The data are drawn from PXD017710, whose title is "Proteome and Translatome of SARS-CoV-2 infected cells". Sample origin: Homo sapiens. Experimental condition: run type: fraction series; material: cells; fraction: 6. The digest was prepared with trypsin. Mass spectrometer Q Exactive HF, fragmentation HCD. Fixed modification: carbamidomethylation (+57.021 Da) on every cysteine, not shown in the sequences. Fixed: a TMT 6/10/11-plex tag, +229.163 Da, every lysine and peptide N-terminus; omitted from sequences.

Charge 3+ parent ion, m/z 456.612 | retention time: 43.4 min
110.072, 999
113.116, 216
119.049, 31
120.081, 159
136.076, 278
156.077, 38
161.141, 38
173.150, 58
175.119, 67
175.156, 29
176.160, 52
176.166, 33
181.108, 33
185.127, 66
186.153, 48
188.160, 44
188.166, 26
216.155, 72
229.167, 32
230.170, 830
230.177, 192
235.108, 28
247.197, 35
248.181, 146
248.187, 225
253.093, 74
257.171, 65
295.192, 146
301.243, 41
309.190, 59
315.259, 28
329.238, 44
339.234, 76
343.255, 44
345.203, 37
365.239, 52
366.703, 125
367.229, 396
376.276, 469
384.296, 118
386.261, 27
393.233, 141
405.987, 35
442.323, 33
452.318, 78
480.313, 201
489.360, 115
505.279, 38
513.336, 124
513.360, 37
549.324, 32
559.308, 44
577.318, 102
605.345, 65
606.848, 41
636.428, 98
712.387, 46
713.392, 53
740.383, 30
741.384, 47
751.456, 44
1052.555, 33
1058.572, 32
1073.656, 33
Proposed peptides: {"HLHDFLK": 0.99}
Modified residues: only the fixed ones | Chemical formula: C59[13C]8H104N14[15N]2O14 | Calculated mass: 1366.8127 Da | Protein: Serine/threonine-protein phosphatase 4 regulatory subunit 1 (PPP4R1, Q8TF05) | Protein positions: 724-730 | Protein's organism: Homo sapiens
Peak labels: 110.072: immonium H | 230.170: whole tag | 376.276: y1 | 367.229: b1 | 480.313: b2 | 120.081: immonium F | 366.703: b4++ | 489.360: y2 | 636.428: y3 | 452.318: a2 | 339.234: a1 | 309.190: b3++ | 751.456: y4